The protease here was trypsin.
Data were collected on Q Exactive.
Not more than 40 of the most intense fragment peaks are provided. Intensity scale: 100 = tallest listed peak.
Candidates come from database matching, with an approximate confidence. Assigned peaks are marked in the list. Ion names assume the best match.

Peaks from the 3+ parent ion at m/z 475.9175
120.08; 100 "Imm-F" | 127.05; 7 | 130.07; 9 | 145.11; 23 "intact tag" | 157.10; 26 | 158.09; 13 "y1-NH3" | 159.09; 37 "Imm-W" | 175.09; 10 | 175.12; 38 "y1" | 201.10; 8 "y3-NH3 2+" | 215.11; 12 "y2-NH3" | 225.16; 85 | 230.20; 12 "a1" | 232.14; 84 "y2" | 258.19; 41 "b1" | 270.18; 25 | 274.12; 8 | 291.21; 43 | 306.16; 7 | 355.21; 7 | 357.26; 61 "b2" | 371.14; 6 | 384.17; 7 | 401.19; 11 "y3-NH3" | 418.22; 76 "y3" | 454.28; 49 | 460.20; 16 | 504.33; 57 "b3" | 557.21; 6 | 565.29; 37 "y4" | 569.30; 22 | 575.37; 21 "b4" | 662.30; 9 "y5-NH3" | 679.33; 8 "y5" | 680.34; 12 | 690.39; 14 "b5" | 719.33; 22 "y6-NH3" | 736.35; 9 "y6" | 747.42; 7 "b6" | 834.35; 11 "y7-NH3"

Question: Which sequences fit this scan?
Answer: [iTRAQ4plex]-IVFADGNFWGR [very high]

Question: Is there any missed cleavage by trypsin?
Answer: No missed sites.

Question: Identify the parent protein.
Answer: Ornithine aminotransferase, mitochondrial (Oat, P29758), residues 170 to 180.

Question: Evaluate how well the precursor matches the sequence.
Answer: The computed m/z is 475.9180; the error is therefore -1.1 ppm.